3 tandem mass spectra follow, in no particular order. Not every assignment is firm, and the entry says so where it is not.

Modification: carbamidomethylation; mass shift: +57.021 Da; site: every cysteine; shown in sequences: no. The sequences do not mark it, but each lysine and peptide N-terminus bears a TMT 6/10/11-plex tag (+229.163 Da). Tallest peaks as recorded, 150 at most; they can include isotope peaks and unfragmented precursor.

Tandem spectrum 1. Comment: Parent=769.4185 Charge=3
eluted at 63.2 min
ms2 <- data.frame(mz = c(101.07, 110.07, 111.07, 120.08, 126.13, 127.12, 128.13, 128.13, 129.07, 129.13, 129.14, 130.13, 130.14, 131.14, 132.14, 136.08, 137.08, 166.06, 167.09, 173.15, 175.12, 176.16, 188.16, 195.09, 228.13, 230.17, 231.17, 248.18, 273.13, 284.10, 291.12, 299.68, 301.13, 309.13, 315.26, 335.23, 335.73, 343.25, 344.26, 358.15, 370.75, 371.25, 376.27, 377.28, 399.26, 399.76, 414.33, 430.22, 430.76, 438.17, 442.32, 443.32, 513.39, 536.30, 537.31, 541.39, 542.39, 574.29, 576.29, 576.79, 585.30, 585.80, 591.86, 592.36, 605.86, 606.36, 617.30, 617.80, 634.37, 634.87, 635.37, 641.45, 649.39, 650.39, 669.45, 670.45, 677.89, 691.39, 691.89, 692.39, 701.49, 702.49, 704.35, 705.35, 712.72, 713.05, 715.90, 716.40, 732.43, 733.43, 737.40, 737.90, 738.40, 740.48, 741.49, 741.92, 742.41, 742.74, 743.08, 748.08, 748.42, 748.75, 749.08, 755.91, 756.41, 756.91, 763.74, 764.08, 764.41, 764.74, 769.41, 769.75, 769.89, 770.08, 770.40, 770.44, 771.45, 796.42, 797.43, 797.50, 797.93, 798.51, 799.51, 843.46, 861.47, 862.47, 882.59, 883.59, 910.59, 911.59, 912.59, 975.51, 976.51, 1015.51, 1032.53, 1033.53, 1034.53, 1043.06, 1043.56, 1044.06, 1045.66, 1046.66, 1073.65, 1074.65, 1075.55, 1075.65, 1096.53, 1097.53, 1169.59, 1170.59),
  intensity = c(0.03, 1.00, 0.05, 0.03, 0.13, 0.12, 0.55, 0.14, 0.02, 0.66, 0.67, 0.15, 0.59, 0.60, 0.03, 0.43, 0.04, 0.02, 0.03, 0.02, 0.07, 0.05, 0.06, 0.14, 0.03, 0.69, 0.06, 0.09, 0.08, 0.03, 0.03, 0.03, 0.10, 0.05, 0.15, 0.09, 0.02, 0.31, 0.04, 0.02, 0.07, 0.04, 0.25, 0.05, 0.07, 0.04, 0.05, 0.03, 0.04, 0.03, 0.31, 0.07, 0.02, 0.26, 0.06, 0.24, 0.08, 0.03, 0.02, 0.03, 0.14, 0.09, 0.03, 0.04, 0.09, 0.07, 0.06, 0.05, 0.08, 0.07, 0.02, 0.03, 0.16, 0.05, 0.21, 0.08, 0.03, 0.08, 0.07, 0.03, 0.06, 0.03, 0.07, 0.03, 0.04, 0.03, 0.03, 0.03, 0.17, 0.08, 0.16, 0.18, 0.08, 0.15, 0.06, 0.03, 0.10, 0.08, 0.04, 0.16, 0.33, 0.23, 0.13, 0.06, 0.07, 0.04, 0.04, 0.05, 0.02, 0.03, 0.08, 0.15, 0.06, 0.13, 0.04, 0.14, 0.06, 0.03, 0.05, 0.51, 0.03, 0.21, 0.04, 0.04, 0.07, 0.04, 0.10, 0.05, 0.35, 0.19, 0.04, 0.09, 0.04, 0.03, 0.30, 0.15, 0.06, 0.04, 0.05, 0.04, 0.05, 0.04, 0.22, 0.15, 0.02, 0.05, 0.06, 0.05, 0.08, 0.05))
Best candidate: unidentified

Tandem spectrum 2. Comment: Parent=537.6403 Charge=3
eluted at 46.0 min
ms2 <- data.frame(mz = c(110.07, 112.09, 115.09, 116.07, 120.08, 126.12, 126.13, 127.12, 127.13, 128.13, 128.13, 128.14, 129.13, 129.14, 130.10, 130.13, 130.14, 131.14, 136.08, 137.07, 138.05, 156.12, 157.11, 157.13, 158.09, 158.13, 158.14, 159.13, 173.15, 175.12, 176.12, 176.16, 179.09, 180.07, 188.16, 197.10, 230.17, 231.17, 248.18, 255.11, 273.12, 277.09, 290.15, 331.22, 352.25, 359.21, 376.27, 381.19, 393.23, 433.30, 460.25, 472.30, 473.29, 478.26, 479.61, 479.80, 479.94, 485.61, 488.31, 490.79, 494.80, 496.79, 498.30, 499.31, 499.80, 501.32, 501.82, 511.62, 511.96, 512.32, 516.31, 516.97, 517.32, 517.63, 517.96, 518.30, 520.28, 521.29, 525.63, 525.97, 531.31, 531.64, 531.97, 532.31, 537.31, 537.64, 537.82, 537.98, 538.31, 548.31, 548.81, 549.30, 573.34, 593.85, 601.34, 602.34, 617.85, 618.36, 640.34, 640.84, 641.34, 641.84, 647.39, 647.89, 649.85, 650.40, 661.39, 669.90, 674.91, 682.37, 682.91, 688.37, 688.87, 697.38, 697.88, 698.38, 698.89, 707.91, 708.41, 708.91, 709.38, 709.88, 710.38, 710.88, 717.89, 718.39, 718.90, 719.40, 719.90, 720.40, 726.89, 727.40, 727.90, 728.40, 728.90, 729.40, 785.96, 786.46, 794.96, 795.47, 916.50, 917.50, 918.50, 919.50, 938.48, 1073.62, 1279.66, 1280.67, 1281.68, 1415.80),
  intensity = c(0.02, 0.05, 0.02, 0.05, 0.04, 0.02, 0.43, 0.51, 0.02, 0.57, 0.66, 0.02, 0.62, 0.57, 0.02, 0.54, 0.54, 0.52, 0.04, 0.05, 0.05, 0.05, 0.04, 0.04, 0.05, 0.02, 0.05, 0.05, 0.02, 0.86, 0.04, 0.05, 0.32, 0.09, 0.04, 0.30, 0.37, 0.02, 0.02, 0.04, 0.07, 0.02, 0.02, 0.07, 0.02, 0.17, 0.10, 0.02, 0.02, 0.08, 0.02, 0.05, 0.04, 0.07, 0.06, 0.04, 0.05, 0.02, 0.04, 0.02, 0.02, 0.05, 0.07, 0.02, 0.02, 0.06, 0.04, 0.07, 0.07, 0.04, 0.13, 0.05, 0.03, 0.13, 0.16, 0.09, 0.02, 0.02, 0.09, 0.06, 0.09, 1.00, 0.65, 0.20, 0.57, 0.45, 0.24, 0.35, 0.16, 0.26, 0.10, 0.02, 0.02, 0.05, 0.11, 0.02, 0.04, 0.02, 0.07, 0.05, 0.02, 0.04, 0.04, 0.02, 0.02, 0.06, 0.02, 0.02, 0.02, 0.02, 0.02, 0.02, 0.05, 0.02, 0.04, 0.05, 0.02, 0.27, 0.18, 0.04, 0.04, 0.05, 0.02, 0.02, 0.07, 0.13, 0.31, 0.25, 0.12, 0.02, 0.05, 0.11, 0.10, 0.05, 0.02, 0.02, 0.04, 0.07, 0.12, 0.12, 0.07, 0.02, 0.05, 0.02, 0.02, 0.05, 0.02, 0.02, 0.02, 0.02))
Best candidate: ELEKDLIDR and a sodium ion in place of a proton (+21.982 Da), position not fixed by the fragments (prob. 0.90)
Peak assignments:
  175.12 y1
  290.15 y2
  516.31 y4
  359.21 b1
  472.30 b2
  601.34 b3
  479.80 b4(2+)
  548.31 b5(2+)
  661.39 b7(2+)
  718.90 b8(2+)
  157.11 y1-H2O
  158.09 y1-NH3
  273.12 y2-NH3
  498.30 y4-H2O
  496.79 y6-H2O(2+)
  617.85 y8-H2O(2+)
  331.22 a1
  573.34 a3
  531.64 p-H2O(3+)
  537.64 p(3+)
  112.09 imm(R-NH3)
  230.17 whole tag
  126.12 reporter
  126.13 reporter
  127.12 reporter
  127.13 reporter
  128.13 reporter
  128.13 reporter
  128.14 reporter
  129.13 reporter
  129.14 reporter
  130.13 reporter
  130.14 reporter
  131.14 reporter
  176.12 y1+i
  231.17 whole tag+i
  499.31 y4-H2O+i
  517.32 y4+i
  531.97 p-H2O(3+)+i
  532.31 p-H2O(3+)+2i
  537.98 p(3+)+i
  538.31 p(3+)+2i
  548.81 b5(2+)+i
  602.34 b3+i
  719.40 b8(2+)+i
  719.90 b8(2+)+2i
  720.40 b8(2+)+3i

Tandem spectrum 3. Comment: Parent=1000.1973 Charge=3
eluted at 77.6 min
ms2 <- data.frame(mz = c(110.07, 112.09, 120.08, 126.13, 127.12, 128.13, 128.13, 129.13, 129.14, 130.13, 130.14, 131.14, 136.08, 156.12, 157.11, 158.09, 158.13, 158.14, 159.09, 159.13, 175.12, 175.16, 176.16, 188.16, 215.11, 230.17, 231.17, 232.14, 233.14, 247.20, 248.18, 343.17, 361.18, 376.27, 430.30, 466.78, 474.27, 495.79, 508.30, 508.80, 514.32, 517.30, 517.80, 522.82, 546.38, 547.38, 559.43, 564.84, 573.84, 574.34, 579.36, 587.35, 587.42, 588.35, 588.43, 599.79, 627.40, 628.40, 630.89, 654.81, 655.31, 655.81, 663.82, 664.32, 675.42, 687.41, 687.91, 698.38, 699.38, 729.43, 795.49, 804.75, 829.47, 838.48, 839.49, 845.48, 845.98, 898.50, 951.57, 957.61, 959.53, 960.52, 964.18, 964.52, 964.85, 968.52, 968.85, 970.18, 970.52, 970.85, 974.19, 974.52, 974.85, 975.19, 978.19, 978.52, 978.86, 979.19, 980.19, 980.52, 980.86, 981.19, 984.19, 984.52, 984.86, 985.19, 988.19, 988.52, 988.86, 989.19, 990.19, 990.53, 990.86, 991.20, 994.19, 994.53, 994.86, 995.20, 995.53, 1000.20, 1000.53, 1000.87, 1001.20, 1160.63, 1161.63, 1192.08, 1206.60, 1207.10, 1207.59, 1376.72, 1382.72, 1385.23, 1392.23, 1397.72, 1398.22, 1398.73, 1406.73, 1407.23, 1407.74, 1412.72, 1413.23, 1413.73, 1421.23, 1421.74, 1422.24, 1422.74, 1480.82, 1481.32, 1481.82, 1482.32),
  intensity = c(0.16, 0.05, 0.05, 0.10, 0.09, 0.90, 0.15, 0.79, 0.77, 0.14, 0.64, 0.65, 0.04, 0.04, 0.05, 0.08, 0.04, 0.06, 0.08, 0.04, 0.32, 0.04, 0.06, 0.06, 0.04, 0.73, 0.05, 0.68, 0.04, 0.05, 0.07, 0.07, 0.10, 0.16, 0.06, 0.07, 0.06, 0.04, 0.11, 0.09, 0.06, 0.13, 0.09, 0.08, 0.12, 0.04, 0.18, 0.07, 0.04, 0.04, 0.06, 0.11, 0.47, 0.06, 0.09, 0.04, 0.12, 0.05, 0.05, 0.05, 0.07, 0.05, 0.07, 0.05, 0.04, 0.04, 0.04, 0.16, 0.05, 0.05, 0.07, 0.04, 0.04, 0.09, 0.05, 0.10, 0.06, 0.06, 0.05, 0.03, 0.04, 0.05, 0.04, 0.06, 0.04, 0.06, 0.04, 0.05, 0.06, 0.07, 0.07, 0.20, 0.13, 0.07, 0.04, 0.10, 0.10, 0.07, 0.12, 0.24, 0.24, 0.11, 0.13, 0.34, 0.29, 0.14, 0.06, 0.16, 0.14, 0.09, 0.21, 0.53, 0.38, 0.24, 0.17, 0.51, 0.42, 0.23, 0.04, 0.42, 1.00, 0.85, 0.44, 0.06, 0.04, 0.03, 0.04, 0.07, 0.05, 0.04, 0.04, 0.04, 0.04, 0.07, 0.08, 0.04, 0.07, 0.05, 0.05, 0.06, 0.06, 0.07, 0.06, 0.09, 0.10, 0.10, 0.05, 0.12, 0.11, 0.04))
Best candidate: KPSSVSLWSLEQPFSIELIEGR + a calcium ion in place of two protons (+37.947 Da) (site open) (prob. 0.90)
Peak assignments:
  175.12 y1
  232.14 y2
  361.18 y3
  474.27 y4
  587.35 y5
  829.47 y7
  1160.63 y10
  587.42 b1
  957.61 b5
  522.82 b6(2+)
  579.36 b7(2+)
  157.11 y1-H2O
  158.09 y1-NH3
  215.11 y2-NH3
  343.17 y3-H2O
  698.38 y6-H2O
  898.50 y8-H2O
  559.43 a1
  994.19 p-H2O(3+)
  994.53 p-NH3(3+)
  1000.20 p(3+)
  112.09 imm(R-NH3)
  120.08 imm(F)
  159.09 imm(W)
  230.17 whole tag
  126.13 reporter
  127.12 reporter
  128.13 reporter
  128.13 reporter
  129.13 reporter
  129.14 reporter
  130.13 reporter
  130.14 reporter
  131.14 reporter
  231.17 whole tag+i
  233.14 y2+i
  588.35 y5+i
  588.43 b1+i
  699.38 y6-H2O+i
  994.86 p-NH3(3+)+i
  995.20 p-NH3(3+)+2i
  995.53 p-NH3(3+)+3i
  1000.53 p(3+)+i
  1000.87 p(3+)+2i
  1001.20 p(3+)+3i
  1161.63 y10+i

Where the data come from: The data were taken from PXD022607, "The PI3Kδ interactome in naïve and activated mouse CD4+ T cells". The sample analysed here came from Mus musculus. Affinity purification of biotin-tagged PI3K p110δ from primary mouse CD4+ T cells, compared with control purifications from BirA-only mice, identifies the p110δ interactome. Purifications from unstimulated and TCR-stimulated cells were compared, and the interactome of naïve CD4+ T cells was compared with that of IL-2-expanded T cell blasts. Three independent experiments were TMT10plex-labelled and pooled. The sample: material: CD4+ T cell blasts; extract: streptavidin affinity purification; mixed: p110δ-AviTag vs control pull-down, unstimulated vs TCR-stimulated. Digestion was done with trypsin. Instrument = Q Exactive Plus; fragmentation = HCD.